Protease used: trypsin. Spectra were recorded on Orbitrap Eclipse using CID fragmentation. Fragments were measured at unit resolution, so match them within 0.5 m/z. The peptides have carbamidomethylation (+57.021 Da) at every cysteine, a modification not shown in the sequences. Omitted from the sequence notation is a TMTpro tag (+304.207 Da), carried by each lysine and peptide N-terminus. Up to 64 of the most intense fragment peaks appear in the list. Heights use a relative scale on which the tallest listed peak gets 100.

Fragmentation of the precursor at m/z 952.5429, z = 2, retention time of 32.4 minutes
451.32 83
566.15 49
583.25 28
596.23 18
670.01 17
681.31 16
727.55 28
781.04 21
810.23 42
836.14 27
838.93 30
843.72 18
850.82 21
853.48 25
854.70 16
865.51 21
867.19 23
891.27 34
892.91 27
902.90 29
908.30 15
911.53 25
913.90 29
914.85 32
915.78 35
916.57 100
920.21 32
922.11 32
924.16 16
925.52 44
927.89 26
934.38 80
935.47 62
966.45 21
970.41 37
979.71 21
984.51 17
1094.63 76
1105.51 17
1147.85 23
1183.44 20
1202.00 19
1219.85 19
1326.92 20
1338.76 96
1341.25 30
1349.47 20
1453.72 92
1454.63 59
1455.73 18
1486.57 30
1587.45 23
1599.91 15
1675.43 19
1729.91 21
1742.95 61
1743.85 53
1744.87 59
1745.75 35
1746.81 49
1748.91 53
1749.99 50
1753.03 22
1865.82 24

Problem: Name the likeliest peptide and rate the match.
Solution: IKEDEDDK, 0.99

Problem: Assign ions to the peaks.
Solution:
451.32 y1
566.15 y2
681.31 y3
810.23 y4
925.52 y5
1486.57 y7
979.71 b3
1094.63 b4
1338.76 b6
670.01 b6^2
1453.72 b7
727.55 b7^2
908.30 y5-NH3
1454.63 b7 isotope

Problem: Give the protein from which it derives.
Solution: Endoplasmin (Hsp90b1, P08113), residues 701 to 708.

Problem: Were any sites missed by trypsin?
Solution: The peptide has 1, after K2.

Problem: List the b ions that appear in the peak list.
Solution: b3, b4, b6 and b7.

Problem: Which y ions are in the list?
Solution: y1, y2, y3, y4, y5 and y7.